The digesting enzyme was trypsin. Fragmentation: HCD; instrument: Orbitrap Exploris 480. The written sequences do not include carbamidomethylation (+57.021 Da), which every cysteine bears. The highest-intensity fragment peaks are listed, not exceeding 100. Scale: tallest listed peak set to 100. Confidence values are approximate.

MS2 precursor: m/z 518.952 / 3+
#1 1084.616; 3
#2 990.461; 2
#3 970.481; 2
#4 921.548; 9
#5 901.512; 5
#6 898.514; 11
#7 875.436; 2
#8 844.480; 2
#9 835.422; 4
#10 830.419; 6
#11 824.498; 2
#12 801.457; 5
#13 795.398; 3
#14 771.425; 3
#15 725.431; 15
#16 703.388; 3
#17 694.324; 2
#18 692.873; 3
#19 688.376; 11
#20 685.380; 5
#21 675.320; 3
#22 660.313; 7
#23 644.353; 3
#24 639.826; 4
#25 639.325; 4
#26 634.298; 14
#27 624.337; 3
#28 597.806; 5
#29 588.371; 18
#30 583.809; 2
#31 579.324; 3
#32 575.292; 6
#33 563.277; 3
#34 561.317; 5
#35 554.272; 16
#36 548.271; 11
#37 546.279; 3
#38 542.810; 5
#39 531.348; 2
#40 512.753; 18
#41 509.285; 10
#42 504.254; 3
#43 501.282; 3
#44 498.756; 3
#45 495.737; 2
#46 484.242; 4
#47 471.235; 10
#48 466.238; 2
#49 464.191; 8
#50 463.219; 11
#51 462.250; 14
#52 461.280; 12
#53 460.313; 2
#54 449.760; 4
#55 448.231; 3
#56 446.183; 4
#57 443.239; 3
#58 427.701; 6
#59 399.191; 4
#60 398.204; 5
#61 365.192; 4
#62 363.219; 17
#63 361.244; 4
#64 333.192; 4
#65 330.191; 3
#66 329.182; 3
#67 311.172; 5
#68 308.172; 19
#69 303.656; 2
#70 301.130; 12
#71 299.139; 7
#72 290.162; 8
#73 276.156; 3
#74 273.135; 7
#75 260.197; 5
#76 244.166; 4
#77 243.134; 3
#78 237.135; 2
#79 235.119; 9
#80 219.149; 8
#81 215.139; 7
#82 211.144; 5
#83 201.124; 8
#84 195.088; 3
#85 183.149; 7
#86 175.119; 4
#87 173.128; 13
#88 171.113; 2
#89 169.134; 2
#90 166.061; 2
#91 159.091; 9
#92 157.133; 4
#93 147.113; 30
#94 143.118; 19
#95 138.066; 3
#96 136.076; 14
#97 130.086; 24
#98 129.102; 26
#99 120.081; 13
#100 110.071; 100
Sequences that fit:
1. AVHYYPVHGAVTIK (very strong)
Cleavages seen: 12 of 13
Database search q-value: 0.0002
Precursor neutral mass: 1553.834 Da
Cleavage: one end was not made by the enzyme
Order taken from the database: A1-V2
Labelled peaks:
mz,ion
110.071,imm H
147.113,y1
129.102,y1-H2O
130.086,y1-NH3
308.172,b3
143.118,a2
588.371,y6
512.753,b9^2
363.219,y7^2
725.431,y7
136.076,imm Y
634.298,b5
462.250,y12^3
173.128,internal VT-CO
301.130,internal HY
461.280,y9^2
548.271,b10^2
471.235,b4
921.548,y9
201.124,internal VT
290.162,b3-H2O
464.191,internal HYY
215.139,internal TI
273.135,internal HY-CO
830.419,b7
561.317,internal PVHGAV
542.810,y10^2
260.197,y2
597.806,b11^2
639.826,b12-H2O^2 13C
361.244,y3
365.192,internal VHGA
484.242,b8^2
639.325,b12-H2O^2
624.337,y11^2
329.182,internal GAVT
1084.616,y10
195.088,internal HG
692.873,y12^2
443.239,a4
824.498,y8
531.348,y5
237.135,internal VH
171.113,b2
460.313,y4